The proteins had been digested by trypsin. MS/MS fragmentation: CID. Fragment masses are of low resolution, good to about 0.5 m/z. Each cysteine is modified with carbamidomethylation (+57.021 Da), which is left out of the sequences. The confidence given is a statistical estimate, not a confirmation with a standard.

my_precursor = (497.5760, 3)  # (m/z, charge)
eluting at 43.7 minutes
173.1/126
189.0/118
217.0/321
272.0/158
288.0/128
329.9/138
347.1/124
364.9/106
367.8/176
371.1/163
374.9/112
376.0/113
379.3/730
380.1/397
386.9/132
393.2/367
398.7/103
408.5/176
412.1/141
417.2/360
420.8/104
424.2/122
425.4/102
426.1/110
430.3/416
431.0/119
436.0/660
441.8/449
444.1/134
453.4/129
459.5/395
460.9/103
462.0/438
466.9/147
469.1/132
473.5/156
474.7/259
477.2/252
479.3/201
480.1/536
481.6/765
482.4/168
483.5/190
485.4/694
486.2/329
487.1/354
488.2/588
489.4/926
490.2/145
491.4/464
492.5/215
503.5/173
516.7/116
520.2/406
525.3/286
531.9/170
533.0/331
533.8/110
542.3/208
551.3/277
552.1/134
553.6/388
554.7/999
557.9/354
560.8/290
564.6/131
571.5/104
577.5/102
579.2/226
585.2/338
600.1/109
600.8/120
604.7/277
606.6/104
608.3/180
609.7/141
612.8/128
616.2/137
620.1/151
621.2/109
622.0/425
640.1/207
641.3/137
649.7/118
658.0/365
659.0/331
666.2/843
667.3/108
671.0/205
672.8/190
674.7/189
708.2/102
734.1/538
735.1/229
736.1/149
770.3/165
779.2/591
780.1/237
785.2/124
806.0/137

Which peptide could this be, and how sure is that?
AAEVASEVNSWAEK
Confidence: secure, 99%
Could also be: none in contention

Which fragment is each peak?
272.0 -> b3, 347.1 -> y3, 371.1 -> b4, 379.3 -> b8++, 417.2 -> y7++, 436.0 -> b9++, 480.1 -> b10++, 481.6 -> y8++, 491.4 -> p-H2O+++, 525.3 -> y9++, 533.0 -> y4, 560.8 -> y10++, 608.3 -> b12++, 620.1 -> y5, 658.0 -> b7, 672.8 -> b13++, 674.7 -> y12++, 734.1 -> y6, 735.1 -> y6 M+1

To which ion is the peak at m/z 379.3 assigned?
Ion b8++ is the peak at m/z 379.3: the first 8 residues (AAEVASEV), charge 2+.

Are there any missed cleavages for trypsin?
There are none.

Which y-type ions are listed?
y3, y4, y5, y6, y7, y8, y9, y10 and y12.

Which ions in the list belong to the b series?
b3, b4, b7, b8, b9, b10, b12 and b13.